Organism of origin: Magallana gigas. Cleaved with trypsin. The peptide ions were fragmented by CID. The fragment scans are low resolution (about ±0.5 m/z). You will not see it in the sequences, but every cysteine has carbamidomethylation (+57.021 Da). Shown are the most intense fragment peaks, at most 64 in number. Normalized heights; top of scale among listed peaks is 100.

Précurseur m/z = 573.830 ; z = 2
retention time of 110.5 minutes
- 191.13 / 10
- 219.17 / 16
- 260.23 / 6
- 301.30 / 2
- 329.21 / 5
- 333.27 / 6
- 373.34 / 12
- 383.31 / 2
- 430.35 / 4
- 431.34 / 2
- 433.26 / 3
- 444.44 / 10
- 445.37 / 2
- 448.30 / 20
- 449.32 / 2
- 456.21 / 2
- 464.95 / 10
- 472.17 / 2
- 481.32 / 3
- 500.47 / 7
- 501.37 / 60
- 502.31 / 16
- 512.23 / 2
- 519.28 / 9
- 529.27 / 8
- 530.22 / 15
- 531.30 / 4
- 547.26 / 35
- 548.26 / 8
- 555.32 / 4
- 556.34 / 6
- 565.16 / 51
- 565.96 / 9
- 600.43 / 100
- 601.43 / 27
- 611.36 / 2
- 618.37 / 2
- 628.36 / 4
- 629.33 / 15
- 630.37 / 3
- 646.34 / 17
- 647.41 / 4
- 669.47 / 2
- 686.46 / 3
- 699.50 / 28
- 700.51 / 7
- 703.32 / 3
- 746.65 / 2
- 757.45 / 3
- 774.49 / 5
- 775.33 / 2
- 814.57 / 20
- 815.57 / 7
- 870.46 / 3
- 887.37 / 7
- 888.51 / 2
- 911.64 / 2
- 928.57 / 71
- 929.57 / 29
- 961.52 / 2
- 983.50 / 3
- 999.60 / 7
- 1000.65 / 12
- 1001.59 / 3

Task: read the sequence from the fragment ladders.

Precursor (2+) at m/z 573.830: neutral mass 1145.645 Da.

y series | from C-terminus | start H2O + H+ (19.018):
y2 260.23: +241.21 = a gap, perhaps K/Q + L/I
y3 373.34: +113.11 = L/I
y4 444.44: +71.10 = A
y5 501.37: +56.93 = G
y6 600.43: +99.06 = V
y7 699.50: +99.07 = V
y8 814.57: +115.07 = D
y9 928.57: +114.00 = N
y10 999.60: +71.03 = A
Between the last y ion and the whole peptide (MH+): 147.05 = F

b ladder from the N-terminus, baseline proton = 1.007:
b2 219.17: +218.16 = a gap, perhaps A + F, or A + M(+15.99), or M + S
b3 333.27: +114.10 = N
b4 448.30: +115.03 = D
b5 547.26: +98.96 = V
b6 646.34: +99.08 = V
b7 703.32: +56.98 = G
b8 774.49: +71.17 = A
b9 887.37: +112.88 = L/I
b10 1000.65: +113.28 = L/I
Mass difference, last b ion to MH+ minus H2O: 127.99 = K/Q

FANDVVGALLK is the matched peptide, and its calculated mass is 1145.644 Da. The steps do not tell L from I or K from Q, so the letters chosen there are not shown by the ladders.

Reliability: 99%
Ions assigned: a2 (191.13), b2 (219.17), y2 (260.23), b3 (333.27), y3 (373.34), b4-H2O (430.35), y4 (444.44), y4 isotope (445.37), b4 (448.30), b4 isotope (449.32), y9++ (464.95), y10++ (500.47), y5 (501.37), y5 isotope (502.31), a5 (519.28), b5-H2O (529.27), b5-NH3 (530.22), b5-NH3 isotope (531.30), b5 (547.26), b5 isotope (548.26), prec-H2O++ (565.16), y6 (600.43), y6 isotope (601.43), b6-H2O (628.36), b6-NH3 (629.33), b6-NH3 isotope (630.37), b6 (646.34), b6 isotope (647.41), y7 (699.50), y7 isotope (700.51), b7 (703.32), b8-NH3 (757.45), b8 (774.49), b8 isotope (775.33), y8 (814.57), y8 isotope (815.57), b9-NH3 (870.46), b9 (887.37), b9 isotope (888.51), y9-NH3 (911.64), y9 (928.57), y9 isotope (929.57), b10-NH3 (983.50), y10 (999.60), b10 (1000.65), b10 isotope (1001.59)